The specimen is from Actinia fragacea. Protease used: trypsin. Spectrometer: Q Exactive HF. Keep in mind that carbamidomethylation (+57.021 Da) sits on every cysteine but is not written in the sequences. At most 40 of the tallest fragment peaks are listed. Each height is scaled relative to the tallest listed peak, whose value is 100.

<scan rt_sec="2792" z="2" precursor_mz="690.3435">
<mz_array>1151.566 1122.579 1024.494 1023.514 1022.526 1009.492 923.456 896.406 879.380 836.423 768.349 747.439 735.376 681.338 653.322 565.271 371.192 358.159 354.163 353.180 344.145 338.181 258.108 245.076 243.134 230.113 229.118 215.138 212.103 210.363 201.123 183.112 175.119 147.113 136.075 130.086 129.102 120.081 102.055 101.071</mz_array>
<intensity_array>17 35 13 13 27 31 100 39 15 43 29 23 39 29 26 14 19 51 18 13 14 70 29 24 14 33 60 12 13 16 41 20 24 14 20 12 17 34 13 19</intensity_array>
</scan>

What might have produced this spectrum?
QELLQDSLDYR
ID confidence: confident, 99%

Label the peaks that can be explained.
101.071 = a1, 102.055 = Imm-E, 136.075 = Imm-Y, 175.119 = y1, 183.112 = SL-H2O internal, 201.123 = SL internal, 215.138 = EL-CO internal, 229.118 = LD internal, 230.113 = a2, 243.134 = EL internal, 258.108 = b2, 338.181 = y2, 353.180 = b3-H2O, 354.163 = b3-NH3, 371.192 = b3, 653.322 = y5, 681.338 = prec-H2O²⁺, 768.349 = y6, 879.380 = y7-NH3, 896.406 = y7, 1009.492 = y8, 1024.494 = b9-H2O, 1122.579 = y9

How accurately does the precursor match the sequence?
The computed m/z is 690.3437; the error is therefore -0.3 ppm.

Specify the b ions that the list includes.
b2 and b3.

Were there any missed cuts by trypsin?
Zero.